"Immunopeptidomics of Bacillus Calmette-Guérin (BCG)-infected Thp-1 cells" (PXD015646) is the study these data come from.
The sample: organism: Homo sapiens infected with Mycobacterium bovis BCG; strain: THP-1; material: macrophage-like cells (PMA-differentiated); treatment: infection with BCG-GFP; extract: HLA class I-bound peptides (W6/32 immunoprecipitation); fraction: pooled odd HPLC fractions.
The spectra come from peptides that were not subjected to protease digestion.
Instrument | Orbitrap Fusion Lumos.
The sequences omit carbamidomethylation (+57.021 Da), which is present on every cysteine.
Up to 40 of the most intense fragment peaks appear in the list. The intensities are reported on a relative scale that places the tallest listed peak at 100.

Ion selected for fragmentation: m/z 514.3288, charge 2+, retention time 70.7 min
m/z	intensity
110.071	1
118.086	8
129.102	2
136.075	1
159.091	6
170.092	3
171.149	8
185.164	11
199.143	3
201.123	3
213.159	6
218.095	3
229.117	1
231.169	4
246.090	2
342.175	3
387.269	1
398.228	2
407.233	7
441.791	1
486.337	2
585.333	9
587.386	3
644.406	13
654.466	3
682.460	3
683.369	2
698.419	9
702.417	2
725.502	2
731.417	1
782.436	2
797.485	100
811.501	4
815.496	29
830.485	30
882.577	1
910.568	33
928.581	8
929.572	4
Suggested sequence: VLLRSIDLV (near certain)
Modifications: none
Formula: C47H86N12O13
Theoretical neutral mass: 1026.6437 Da
Matched intensity: 63%
Cleavages seen: 6 of 8
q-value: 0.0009
Protein match: DmX-like protein 2 (DMXL2, Q8TDJ6)
Position in protein: 1231-1239
Fragment ions:
118.086  y1
231.169  y2
702.417  y6
815.496  y7
928.581  y8
213.159  b2
682.460  b6
797.485  b7
910.568  b8
185.164  a2
654.466  a6
882.577  a8
201.123  int SI
229.117  int ID